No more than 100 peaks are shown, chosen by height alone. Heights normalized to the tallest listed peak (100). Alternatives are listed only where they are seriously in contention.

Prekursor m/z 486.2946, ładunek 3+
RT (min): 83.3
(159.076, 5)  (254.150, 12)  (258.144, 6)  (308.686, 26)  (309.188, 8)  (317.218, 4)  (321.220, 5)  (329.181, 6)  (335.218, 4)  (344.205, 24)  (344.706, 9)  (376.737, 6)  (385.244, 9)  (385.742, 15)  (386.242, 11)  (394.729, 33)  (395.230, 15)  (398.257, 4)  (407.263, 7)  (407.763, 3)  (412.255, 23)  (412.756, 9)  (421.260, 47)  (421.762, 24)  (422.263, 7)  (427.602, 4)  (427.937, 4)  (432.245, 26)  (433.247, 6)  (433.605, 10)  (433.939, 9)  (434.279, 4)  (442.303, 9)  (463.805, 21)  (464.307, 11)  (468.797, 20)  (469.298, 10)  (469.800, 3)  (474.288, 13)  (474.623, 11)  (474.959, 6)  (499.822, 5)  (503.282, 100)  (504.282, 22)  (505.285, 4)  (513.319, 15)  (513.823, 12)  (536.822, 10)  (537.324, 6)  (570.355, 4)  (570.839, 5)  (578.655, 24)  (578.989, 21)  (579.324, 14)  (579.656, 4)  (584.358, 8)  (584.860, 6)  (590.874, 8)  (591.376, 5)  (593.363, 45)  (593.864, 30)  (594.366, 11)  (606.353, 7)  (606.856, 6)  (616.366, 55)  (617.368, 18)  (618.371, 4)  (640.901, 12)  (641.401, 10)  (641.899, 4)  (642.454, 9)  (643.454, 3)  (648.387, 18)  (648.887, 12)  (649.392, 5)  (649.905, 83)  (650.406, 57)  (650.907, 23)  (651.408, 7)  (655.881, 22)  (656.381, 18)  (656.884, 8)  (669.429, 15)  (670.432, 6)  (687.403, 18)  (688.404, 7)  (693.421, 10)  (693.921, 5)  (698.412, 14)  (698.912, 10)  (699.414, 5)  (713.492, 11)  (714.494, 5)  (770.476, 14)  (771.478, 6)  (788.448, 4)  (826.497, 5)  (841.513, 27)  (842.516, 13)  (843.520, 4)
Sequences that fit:
1. ASILKGVTALADAVK [99%]
Modified residues: none; Intensity explained: 81%; Cleavages seen: 13 of 14; Stretches of unproven order: K5-G6
Interpreted peaks:
159.076: b2
254.150: b3-H2O
258.144: internal GVT
308.686: y6++
309.188: y6++ isotope
317.218: y3
329.181: internal GVTA
335.218: b7++
344.205: y7++
344.706: y7++ isotope
376.737: b8-H2O++
385.244: b4
385.742: b8++
386.242: internal KGVT
394.729: y8++
395.230: y8++ isotope
412.255: b9-H2O++
412.756: b9-H2O++ isotope
421.260: b9++
421.762: b9++ isotope
422.263: b9++ 2nd isotope
432.245: y4
433.247: y4 isotope
433.605: y13+++
433.939: y13+++ isotope
442.303: internal SILK
468.797: b10-H2O++
469.298: b10-H2O++ isotope
469.800: b10-H2O++ 2nd isotope
503.282: y5
504.282: y5 isotope
505.285: y5 2nd isotope
513.319: b11++
513.823: b11++ isotope
536.822: y11++
537.324: y11++ isotope
570.355: b6
570.839: b12++
584.358: y12-H2O++
584.860: y12-H2O++ isotope
593.363: y12++
593.864: y12++ isotope
594.366: y12++ 2nd isotope
606.353: b13++
606.856: b13++ isotope
616.366: y6
617.368: y6 isotope
618.371: y6 2nd isotope
640.901: y13-H2O++
641.401: y13-H2O++ isotope
641.899: y13-H2O++ 2nd isotope
649.905: y13++
650.406: y13++ isotope
650.907: y13++ 2nd isotope
651.408: y13++ 3rd isotope
655.881: b14++
656.381: b14++ isotope
656.884: b14++ 2nd isotope
669.429: b7
670.432: b7 isotope
687.403: y7
688.404: y7 isotope
693.421: y14++
693.921: y14++ isotope
770.476: b8
771.478: b8 isotope
788.448: y8
841.513: b9
842.516: b9 isotope
843.520: b9 2nd isotope

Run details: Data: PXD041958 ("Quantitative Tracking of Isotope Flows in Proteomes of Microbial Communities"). The study develops a proteomic stable isotope probing method that identifies and quantifies 15N incorporation into thousands of proteins from microbial community samples. It was validated with acid mine drainage biofilm standards of known 15N enrichment and then used to follow 15N flow from established into regrowing biofilms over time. These runs are repeat injections of one dynamic SIP sample at the first time point. Digestion protease: trypsin. MS2 spectra: CID, acquired on LTQ Orbitrap Velos.